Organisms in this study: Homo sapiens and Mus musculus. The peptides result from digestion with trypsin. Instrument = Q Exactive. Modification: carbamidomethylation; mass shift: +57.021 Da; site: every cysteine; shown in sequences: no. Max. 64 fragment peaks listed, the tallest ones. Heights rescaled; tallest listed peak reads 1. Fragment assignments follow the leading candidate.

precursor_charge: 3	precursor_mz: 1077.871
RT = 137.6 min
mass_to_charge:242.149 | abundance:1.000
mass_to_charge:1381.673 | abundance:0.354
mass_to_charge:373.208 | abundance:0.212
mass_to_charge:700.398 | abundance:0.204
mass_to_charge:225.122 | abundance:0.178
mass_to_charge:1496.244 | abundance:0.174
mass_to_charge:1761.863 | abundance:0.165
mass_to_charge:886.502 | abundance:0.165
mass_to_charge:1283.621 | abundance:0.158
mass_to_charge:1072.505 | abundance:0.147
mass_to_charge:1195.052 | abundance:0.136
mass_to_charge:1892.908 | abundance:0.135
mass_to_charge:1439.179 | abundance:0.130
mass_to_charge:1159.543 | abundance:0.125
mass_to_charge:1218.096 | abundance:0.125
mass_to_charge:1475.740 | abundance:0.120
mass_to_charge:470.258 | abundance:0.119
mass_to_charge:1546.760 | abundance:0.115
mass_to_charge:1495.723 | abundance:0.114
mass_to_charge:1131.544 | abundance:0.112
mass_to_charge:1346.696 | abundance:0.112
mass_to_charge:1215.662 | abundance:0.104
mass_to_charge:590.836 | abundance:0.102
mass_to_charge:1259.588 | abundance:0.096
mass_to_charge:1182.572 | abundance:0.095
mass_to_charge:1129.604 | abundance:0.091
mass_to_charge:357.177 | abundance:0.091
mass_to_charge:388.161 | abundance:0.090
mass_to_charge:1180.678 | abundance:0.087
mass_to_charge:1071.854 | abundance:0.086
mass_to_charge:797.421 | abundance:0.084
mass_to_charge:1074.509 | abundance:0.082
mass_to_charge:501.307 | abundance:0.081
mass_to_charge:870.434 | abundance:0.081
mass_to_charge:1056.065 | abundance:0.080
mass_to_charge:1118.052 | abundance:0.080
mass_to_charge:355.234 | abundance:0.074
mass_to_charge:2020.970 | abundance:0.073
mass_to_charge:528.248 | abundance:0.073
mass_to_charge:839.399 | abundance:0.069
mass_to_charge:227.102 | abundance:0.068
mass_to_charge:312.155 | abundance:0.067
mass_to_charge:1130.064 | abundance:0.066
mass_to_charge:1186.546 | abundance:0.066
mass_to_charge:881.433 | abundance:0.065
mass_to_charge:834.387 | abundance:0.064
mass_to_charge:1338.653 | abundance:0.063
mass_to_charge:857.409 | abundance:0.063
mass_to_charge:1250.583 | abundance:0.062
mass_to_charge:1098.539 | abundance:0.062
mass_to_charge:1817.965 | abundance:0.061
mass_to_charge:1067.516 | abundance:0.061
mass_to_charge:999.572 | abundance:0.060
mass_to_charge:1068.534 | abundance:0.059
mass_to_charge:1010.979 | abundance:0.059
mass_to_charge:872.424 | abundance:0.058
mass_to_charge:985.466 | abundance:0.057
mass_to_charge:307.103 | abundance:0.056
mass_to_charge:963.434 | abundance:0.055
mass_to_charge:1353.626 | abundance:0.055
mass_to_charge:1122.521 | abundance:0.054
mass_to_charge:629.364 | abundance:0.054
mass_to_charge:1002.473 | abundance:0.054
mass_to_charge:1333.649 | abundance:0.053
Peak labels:
m/z 225.122: b2-NH3
m/z 227.102: PE internal
m/z 242.149: b2
m/z 312.155: DPV internal
m/z 355.234: b3
m/z 357.177: QID internal
m/z 373.208: y3
m/z 470.258: b4
m/z 501.307: y4
m/z 528.248: PVMAE internal
m/z 629.364: y5
m/z 700.398: y6
m/z 797.421: b7
m/z 872.424: y16-H2O++
m/z 881.433: y16++
m/z 886.502: y8
m/z 999.572: y9
m/z 1002.473: y18-NH3++
m/z 1010.979: y18++
m/z 1067.516: y19++
m/z 1071.854: precursor-H2O+++
m/z 1098.539: b10
m/z 1118.052: y20++
m/z 1182.572: y21++
m/z 1215.662: y11
m/z 1218.096: y22++
m/z 1283.621: y23++
m/z 1346.696: y12
m/z 1381.673: y25++
m/z 1439.179: y26++
m/z 1475.740: y13
m/z 1495.723: y27++
m/z 1546.760: y14
m/z 1761.863: y16
m/z 1892.908: y17
m/z 2020.970: y18
Sequence: LQIDPVMAETLQMSQAEMSELSVAQKPEK (secure)
PTMs: none; Calculated monoisotopic mass: 3230.5873 Da; Bonds covered: 21 of 28; Neutral mass: 3230.591 Da